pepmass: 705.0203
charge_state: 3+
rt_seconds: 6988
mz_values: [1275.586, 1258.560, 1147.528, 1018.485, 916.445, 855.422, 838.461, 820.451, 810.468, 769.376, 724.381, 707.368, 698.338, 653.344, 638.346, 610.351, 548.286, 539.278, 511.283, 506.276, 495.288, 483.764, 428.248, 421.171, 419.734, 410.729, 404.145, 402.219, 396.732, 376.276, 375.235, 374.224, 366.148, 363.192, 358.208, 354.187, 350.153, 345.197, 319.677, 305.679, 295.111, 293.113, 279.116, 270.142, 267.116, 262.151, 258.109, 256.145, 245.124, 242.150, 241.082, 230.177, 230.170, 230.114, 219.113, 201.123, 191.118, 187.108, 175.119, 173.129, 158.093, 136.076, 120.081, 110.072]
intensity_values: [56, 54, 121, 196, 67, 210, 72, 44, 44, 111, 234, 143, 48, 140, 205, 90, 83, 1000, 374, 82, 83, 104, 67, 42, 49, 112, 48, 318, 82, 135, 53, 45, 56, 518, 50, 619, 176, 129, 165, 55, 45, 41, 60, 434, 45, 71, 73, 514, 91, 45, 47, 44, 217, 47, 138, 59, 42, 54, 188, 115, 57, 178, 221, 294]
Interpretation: [TMT6plex]-DGHVSLQEYMAFMISR - very high, 99%
PTMs: a TMT 6/10/11-plex tag on the N-terminus; Elemental formula: C90[13C]4H146N23[15N]O27S2; Calculated mass: 2112.0335 Da; Precursor error: +2.6 ppm; Matched intensity: 87%; Bond coverage: 15 of 15; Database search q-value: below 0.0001; From protein: Spectrin alpha chain, non-erythrocytic 1 (SPTAN1, Q13813); Residues the ladder does not order: none
Identified fragments: 110.072 imm. H; 120.081 imm. F; 136.076 imm. Y; 158.093 y1-NH3; 173.129 internal SL-CO; 175.119 y1; 187.108 internal VS; 191.118 internal AF-CO; 201.123 internal SL; 219.113 internal AF; 230.114 internal QE-CO; 230.170 tag ion; 242.150 internal LQ; 245.124 y2-NH3; 258.109 internal QE; 262.151 y2; 267.116 internal YM-CO; 270.142 b3 2+; 279.116 internal FM; 293.113 internal EY; 295.111 internal YM; 319.677 b4 2+; 345.197 b1; 350.153 internal MAF; 354.187 b5-H2O 2+; 358.208 y3-NH3; 363.192 b5 2+; 366.148 internal YMA; 374.224 a2; 375.235 y3; 402.219 b2; 410.729 b6-H2O 2+; 419.734 b6 2+; 421.171 internal QEY; 428.248 internal VSLQ; 483.764 b7 2+; 506.276 y4; 511.283 a3; 539.278 b3; 548.286 b8 2+; 610.351 a4; 638.346 b4; 653.344 y5; 707.368 b5-H2O; 724.381 y6; 810.468 a6; 820.451 b6-H2O; 838.461 b6; 855.422 y7; 1018.485 y8; 1147.528 y9; 1258.560 y10-NH3; 1275.586 y10

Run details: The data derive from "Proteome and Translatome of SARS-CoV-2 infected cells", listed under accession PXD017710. Sample species: Homo sapiens. Recorded for this sample: run type: fraction series; material: cells; fraction: 7. The digesting enzyme was trypsin. The instrument in this experiment was Q Exactive HF; ions were fragmented by HCD.